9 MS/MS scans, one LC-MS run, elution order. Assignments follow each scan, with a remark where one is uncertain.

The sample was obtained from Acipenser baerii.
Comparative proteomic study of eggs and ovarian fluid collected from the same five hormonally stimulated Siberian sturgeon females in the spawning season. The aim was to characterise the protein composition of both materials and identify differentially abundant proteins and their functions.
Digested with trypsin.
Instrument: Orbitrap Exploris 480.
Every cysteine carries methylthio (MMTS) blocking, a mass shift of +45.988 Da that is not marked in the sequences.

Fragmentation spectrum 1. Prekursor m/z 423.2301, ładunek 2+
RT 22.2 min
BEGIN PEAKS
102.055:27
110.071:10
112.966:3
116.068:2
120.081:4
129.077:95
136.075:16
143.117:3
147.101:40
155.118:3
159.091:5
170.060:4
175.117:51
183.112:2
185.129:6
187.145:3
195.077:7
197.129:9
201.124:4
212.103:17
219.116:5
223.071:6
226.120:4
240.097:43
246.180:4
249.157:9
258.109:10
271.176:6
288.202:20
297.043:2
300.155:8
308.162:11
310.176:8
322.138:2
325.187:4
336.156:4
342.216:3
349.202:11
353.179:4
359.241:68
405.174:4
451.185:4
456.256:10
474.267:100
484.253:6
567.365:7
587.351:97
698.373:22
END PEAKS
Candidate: EQLDALR as its M+1 isotope
How sure: 99%
Explained intensity: 58%
Precursor neutral mass: 844.446 Da (M+1 peak)
Residues the ladder does not order: E1-Q2
Ion assignments: y1 (175.117); y2 (288.202); y3 (359.241); y4 (474.267); y5 (587.351); b2 (258.109); y2-NH3 (271.176); y3-NH3 (342.216); y4-H2O (456.256); y6-H2O^2 (349.202); b2-H2O (240.097); b3-H2O (353.179); a1 (102.055); AL internal (185.129); LDA internal (300.155)

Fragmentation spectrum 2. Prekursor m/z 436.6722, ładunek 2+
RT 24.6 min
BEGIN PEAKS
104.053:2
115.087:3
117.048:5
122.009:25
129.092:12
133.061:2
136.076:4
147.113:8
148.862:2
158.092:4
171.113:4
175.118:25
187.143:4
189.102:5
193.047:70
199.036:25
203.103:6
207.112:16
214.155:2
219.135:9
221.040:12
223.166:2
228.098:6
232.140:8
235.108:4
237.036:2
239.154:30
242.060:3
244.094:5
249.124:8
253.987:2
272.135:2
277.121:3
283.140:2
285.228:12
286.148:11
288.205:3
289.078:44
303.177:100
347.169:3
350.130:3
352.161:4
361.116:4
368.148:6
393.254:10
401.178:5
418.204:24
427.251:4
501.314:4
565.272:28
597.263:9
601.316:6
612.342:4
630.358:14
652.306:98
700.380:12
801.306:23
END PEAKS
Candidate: ACSFN[+0.9840]QR
How sure: 99%
Explained intensity: 57%
Precursor neutral mass: 871.330 Da
Residues the ladder does not order: none
Ion assignments: y1 (175.118); y2 (303.177); y3 (418.204); y4 (565.272); y4^2 (283.140); y5 (652.306); y6 (801.306); b2 (221.040); y1-NH3 (158.092); y2-NH3 (286.148); y3-NH3 (401.178); a2 (193.047); SF-CO internal (207.112); SF internal (235.108); CS internal (237.036); N[+0.9840]Q internal (244.094)

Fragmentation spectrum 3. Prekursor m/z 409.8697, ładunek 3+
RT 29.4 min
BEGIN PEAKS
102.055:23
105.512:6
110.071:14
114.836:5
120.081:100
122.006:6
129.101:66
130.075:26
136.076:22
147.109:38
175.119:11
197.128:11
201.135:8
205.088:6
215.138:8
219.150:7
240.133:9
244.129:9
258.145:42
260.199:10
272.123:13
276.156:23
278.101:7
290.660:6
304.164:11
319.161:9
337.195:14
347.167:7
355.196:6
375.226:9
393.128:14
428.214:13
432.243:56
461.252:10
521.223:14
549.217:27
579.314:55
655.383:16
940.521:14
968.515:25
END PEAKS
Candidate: CKDGVVFGVEK as its M+1 isotope
How sure: 99%
Explained intensity: 61%
Precursor neutral mass: 1226.587 Da (M+1 peak)
Residues the ladder does not order: C1-K2, G4-V5, E10-K11
Ion assignments: y2 (276.156); y3 (375.226); y4 (432.243); y5 (579.314); b2 (278.101); b3 (393.128); b5 (549.217); y1-H2O (129.101); y2-H2O (258.145); a5 (521.223); KD internal (244.129); DGV internal (272.123); VFG internal (304.164); imm(E) (102.055); imm(F) (120.081)

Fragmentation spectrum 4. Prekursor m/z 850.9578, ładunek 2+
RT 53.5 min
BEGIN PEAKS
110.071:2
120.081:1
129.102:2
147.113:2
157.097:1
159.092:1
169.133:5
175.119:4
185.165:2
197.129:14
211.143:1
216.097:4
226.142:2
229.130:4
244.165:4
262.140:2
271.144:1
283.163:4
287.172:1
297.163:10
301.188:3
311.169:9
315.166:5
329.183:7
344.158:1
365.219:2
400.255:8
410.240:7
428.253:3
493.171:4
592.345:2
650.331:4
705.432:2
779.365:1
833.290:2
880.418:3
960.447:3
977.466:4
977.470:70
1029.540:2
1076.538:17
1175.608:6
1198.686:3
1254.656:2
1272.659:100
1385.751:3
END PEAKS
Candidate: VGGTLPVVPTEEFQAR as its M+1 isotope
How sure: 99%
Explained intensity: 81%
Precursor neutral mass: 1699.901 Da (M+1 peak)
Residues the ladder does not order: V1-G2, G3-T4, E12-A15
Ion assignments: y1 (175.119); y5 (650.331); y6 (779.365); y7 (880.418); y8 (977.470); y9 (1076.538); y10 (1175.608); y11 (1272.659); y12 (1385.751); b2 (157.097); b4 (315.166); b5 (428.253); y2-NH3 (229.130); y8-NH3 (960.447); y11-H2O (1254.656); b5-H2O (410.240); b8-H2O (705.432); a2 (129.102); a4 (287.172); a5 (400.255); PV-CO internal (169.133); PV internal (197.129); LP internal (211.143); GGT internal (216.097); GGTL internal (329.183); imm(F) (120.081)

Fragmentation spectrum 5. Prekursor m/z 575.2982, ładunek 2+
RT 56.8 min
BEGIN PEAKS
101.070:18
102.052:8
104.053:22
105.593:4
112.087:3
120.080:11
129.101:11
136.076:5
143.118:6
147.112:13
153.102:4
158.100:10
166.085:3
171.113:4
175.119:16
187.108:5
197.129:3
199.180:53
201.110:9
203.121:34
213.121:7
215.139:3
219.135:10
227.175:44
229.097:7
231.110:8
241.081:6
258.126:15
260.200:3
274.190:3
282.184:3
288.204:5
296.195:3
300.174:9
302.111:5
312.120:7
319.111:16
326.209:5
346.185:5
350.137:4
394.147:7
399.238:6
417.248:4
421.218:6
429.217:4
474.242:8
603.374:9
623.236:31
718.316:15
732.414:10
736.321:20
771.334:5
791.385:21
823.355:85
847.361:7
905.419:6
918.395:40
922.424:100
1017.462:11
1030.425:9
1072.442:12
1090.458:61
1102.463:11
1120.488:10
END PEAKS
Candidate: LLVSLCQGNR as its M+1 isotope
How sure: 99%
Explained intensity: 44%
Precursor neutral mass: 1148.582 Da (M+1 peak)
Residues the ladder does not order: G8-N9
Ion assignments: y1 (175.119); y3 (346.185); y4 (474.242); y5 (623.236); y5^2 (312.120); y6 (736.321); y7 (823.355); y8 (922.424); b2 (227.175); a2 (199.180); VS internal (187.108); imm(Q) (101.070); imm(R-NH3) (112.087)

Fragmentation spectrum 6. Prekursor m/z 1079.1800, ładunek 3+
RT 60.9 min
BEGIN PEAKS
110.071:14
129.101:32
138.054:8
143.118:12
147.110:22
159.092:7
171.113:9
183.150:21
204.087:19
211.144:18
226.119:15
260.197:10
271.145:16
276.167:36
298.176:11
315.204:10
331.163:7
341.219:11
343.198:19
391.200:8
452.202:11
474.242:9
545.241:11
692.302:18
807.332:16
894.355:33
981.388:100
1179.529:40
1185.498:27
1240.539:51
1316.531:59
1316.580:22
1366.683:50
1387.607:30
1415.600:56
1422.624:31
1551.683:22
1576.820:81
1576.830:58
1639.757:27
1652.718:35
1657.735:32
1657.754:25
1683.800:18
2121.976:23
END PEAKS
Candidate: SKDSWESHNNMVLEPLSSNDAQVYEIIK as its M+2 isotope
How sure: 90%
Explained intensity: 40%
Precursor neutral mass: 3234.518 Da (M+2 peak)
Residues the ladder does not order: S1-D3, S4-N10, L13-E14, P15-L16, S17-I26
Ion assignments: y1 (147.110); y2 (260.197); y12 (1366.683); y14 (1576.820); b3 (331.163); b10 (1185.498); b11 (1316.531); b12 (1415.600); b14 (1657.735); y1-H2O (129.101); b25-NH3^2 (1422.624); a12 (1387.607); PLS internal (298.176); QVY internal (391.200); imm(H) (110.071); imm(W) (159.092)

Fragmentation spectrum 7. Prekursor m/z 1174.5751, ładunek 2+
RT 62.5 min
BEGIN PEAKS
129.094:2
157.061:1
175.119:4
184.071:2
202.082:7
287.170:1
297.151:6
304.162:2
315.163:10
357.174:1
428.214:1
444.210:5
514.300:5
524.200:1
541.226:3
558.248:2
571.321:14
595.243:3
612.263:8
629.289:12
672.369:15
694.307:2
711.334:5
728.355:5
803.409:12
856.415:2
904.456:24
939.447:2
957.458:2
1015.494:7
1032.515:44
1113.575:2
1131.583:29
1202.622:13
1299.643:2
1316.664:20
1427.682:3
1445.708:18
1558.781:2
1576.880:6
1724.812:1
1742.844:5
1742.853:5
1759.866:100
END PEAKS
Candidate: NSIENAVQTM[+15.9949]TGPLERQ[+0.9840]DAVR as its M+2 isotope
How sure: 65%
Alternative assignments: NSIENAVQTM[+15.9949]TGPLERQDAVR as its M+3 isotope (25%)
Precursor neutral mass: 2347.136 Da (M+2 peak)
Ion assignments (best match): y1 (175.119); b2 (202.082); b3 (315.163); b4 (444.210); b5 (558.248); b6 (629.289); b7 (728.355); b8 (856.415); b9 (957.458); b2-H2O (184.071); b3-H2O (297.151); b5-NH3 (541.226); b6-NH3 (612.263); b7-NH3 (711.334); b9-H2O (939.447); a3 (287.170)

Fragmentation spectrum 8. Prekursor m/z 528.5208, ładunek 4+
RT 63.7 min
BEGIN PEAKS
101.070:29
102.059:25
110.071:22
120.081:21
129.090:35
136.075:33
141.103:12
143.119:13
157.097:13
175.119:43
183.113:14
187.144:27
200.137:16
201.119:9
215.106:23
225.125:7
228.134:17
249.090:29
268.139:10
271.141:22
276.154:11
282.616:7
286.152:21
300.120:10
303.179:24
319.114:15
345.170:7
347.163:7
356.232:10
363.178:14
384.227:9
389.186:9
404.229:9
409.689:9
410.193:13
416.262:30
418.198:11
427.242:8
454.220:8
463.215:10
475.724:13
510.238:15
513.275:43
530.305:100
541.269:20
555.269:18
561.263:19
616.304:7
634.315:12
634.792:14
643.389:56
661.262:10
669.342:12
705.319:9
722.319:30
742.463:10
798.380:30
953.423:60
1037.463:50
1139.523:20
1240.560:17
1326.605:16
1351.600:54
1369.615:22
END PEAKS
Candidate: VGNIYSPAEVSETVINIQR + a sodium ion in place of a proton (+21.982 Da) (site open)
How sure: 90%
Precursor neutral mass: 2110.054 Da
Ion assignments: y1 (175.119); y2 (303.179); y3 (416.262); y4 (530.305); y5 (643.389); y6 (742.463); b2 (157.097); b3 (271.141); b4 (384.227); b6 (634.315); b9 (953.423); b11 (1139.523); b13 (1369.615); y2-NH3 (286.152); y4-NH3 (513.275); b6-H2O (616.304); b13-H2O (1351.600); a4 (356.232); NI-CO internal (200.137); NI internal (228.134); imm(Q) (101.070); imm(Y) (136.075)

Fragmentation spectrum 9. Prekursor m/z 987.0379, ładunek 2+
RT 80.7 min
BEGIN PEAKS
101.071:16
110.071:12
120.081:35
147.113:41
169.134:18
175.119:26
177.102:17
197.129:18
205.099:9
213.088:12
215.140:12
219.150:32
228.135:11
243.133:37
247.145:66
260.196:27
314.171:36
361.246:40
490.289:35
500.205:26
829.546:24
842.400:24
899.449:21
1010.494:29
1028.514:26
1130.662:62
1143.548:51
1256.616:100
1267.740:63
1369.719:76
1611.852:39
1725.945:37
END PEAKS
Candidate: VFIESEHSVDLLLETLK as its M+1 isotope
How sure: 99%
Explained intensity: 82%
Precursor neutral mass: 1972.061 Da (M+1 peak)
Residues the ladder does not order: V1-F2, I3-E6, S8-V9
Ion assignments: y1 (147.113); y2 (260.196); y3 (361.246); y4 (490.289); y7 (829.546); y10 (1130.662); y11 (1267.740); y15 (1725.945); b2 (247.145); b7 (842.400); b9 (1028.514); b10 (1143.548); b11 (1256.616); b12 (1369.719); b14 (1611.852); b9-H2O (1010.494); a2 (219.150); TL-H2O internal (197.129); TL internal (215.140); IE internal (243.133); imm(H) (110.071); imm(F) (120.081)